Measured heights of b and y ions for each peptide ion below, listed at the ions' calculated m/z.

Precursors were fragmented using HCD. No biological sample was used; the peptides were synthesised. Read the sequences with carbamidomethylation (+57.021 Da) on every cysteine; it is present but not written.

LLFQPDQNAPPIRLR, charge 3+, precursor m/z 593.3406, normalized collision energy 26
227.175=16 [b2]
374.244=3 [b3]
376.250=1 [y6^2]
502.302=2 [b4]
532.820=8 [y9^2]
590.333=1 [y10^2]
638.860=100 [y11^2]
702.889=20 [y12^2]
776.423=69 [y13^2]
832.965=7 [y14^2]

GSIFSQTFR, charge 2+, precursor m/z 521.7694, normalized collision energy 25
145.061=3 [b2]
175.119=3 [y1]
258.145=18 [b3]
322.187=5 [y2]
393.201=10 [y6^2]
405.213=4 [b4]
423.235=10 [y3]
449.743=12 [y7^2]
492.245=2 [b5]
551.294=15 [y4]
620.304=3 [b6]
638.326=73 [y5]
785.394=100 [y6]
898.478=6 [y7]

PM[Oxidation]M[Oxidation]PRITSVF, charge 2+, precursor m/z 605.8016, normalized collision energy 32
166.086=100 [y1]
245.095=59 [b2]
265.155=19 [y2]
323.146=9 [b5^2]
379.688=3 [b6^2]
392.131=16 [b3]
430.212=24 [b7^2]
473.728=77 [b8^2]
523.262=28 [b9^2]
722.420=4 [y6]
758.369=7 [b6]
819.472=67 [y7]
859.416=9 [b7]
946.448=45 [b8]
966.508=48 [y8]
1045.517=25 [b9]
1113.543=13 [y9]